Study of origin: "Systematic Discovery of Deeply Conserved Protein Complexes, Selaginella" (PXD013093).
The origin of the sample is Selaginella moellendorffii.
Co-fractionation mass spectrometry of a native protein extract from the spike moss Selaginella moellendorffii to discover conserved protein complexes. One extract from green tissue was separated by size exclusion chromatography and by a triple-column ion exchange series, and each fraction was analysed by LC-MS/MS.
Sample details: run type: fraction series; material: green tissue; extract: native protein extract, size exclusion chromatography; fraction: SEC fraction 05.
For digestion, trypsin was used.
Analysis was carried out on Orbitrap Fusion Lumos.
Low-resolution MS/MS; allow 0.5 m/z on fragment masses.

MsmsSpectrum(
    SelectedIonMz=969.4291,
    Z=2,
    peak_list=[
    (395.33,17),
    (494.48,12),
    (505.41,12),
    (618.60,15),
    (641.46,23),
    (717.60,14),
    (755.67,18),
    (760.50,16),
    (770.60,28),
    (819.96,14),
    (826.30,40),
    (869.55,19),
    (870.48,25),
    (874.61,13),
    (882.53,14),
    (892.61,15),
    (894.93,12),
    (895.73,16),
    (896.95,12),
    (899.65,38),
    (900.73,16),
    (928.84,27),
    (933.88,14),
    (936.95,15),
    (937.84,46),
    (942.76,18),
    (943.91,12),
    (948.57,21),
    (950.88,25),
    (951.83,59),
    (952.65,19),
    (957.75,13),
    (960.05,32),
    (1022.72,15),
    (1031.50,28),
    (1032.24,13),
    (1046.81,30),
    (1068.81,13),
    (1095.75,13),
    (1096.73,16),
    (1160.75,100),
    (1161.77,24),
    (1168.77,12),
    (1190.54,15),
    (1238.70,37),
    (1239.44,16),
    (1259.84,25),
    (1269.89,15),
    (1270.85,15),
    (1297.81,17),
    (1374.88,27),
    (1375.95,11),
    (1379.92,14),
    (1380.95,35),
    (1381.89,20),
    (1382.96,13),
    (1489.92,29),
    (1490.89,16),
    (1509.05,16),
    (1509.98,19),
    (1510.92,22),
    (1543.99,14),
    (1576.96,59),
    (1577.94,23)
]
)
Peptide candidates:
#1 M(ox)TLSDDVNFEEFVM(ox)TK (prob. 99%)
Mods: oxidation on M1 and oxidation on M14
Elemental formula: C83H128N18O31S2
Monoisotopic mass: 1936.8434 Da
Intensity explained: 43%
Species: Selaginella moellendorffii
Measured neutral mass: 1936.844 Da
Order not shown by the fragments: M1-L3, M14-K16
Identified fragments: 395.33 [y3] | 494.48 [y4] | 641.46 [y5] | 770.60 [y6] | 899.65 [y7] | 1046.81 [y8] | 1160.75 [y9] | 1259.84 [y10] | 1374.88 [y11] | 1489.92 [y12] | 1576.96 [y13] | 892.61 [b8] | 1168.77 [b10] | 1297.81 [b11] | 1543.99 [b13] | 760.50 [b7-H2O] | 874.61 [b8-H2O] | 1022.72 [b9-NH3] | 960.05 [precursor-H2O 2+] | 900.73 [y7 isotope] | 1161.77 [y9 isotope] | 1375.95 [y11 isotope] | 1490.89 [y12 isotope] | 1577.94 [y13 isotope]